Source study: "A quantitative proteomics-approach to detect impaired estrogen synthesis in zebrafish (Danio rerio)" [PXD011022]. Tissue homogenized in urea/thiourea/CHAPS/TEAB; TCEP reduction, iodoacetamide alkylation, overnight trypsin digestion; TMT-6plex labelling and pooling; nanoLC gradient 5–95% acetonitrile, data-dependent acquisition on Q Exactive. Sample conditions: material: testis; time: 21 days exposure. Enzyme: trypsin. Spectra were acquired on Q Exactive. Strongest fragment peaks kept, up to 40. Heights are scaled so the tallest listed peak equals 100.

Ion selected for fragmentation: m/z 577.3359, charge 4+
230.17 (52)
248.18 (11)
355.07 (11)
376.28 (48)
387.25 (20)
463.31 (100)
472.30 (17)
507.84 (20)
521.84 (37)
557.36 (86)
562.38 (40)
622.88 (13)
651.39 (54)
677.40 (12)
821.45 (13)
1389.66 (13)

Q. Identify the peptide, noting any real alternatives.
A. [+229.1629]-K[+229.1629]ADIGVAMGIAGSDVSK[+229.1629]
Confidence in the match: 99%

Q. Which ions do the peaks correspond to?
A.
m/z 230.17: tag ion
m/z 376.28: y1
m/z 387.25: b3²⁺
m/z 463.31: y2
m/z 472.30: b5²⁺
m/z 521.84: b6²⁺
m/z 557.36: b7²⁺
m/z 562.38: y3
m/z 622.88: b8²⁺
m/z 651.39: b9²⁺
m/z 677.40: y4
m/z 821.45: y6

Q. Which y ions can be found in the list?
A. y1, y2, y3, y4 and y6.

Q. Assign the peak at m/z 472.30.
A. m/z: 472.30 | Ion: b5²⁺ | Description: the first 5 residues (KADIG), charge 2+

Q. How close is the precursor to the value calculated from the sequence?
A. Expected m/z 577.3394; deviation -6.0 ppm.